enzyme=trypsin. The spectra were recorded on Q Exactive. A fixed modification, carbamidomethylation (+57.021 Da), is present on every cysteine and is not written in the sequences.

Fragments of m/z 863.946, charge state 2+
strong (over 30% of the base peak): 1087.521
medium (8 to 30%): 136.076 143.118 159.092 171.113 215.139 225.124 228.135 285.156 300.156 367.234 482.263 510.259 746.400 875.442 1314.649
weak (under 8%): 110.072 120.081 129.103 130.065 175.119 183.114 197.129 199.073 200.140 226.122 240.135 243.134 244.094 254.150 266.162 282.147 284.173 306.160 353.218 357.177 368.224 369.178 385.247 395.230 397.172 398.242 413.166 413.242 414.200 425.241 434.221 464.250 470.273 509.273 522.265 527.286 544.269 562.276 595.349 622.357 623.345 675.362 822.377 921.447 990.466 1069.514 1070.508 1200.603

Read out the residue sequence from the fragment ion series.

The 2+ precursor at m/z 863.946 corresponds to a neutral mass of 1725.877 Da.

The y series goes from the C-terminus, and its starting value is water plus a proton (19.018):
y1 175.119: +156.101 = R
y2 306.160: +131.041 = M
y3 434.221: +128.061 = Q
y4 562.276: +128.055 = Q
y5 675.362: +113.086 = L/I
y6 746.400: +71.038 = A
y7 875.442: +129.042 = E
y8 990.466: +115.024 = D
y9 1087.521: +97.055 = P
y10 1200.603: +113.082 = L/I
y11 1314.649: +114.046 = N
Subtracting the last y ion from MH+: 412.24 = a gap, not read here

The b-ion series, read from the N-terminus, with a start of 1.007 (one proton):
b2 243.134: +242.127 = a gap (could be E + L/I, or K + N, in either order)
b3 300.156: +57.022 = G
b4 413.242: +113.086 = L/I
b5 527.286: +114.044 = N

These steps get as far as {242.127}GLNLPDEALQQMR, leaving the gaps open. L stands for leucine or isoleucine, which have the same mass.

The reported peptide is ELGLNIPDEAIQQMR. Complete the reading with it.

EL weighs 242.127, for the gap of 242.127.
Its calculated mass is 1725.872 Da, and the precursor gives 1725.877.

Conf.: 99%
Fragment assignments: y1+ = 175.119, y2+ = 306.160, y3+ = 434.221, y4+ = 562.276, y5+ = 675.362, y6+ = 746.400, y7+ = 875.442, y8+ = 990.466, y9+ = 1087.521, y9++ = 544.269, y10+ = 1200.603, y11+ = 1314.649, b2+ = 243.134, b3+ = 300.156, b4+ = 413.242, b5+ = 527.286, y9-H2O+ = 1069.514, b2-H2O+ = 225.124, b3-H2O+ = 282.147, b4-H2O+ = 395.230, b5-H2O+ = 509.273, b5-NH3+ = 510.259, b6-H2O+ = 622.357, b6-NH3+ = 623.345, a2+ = 215.139, a4+ = 385.247, int. LG-CO = 143.118, int. LG = 171.113, int. LN-CO = 200.140, int. LN = 228.135, int. GLN = 285.156, int. LGLN = 398.242, int. PDEA = 413.166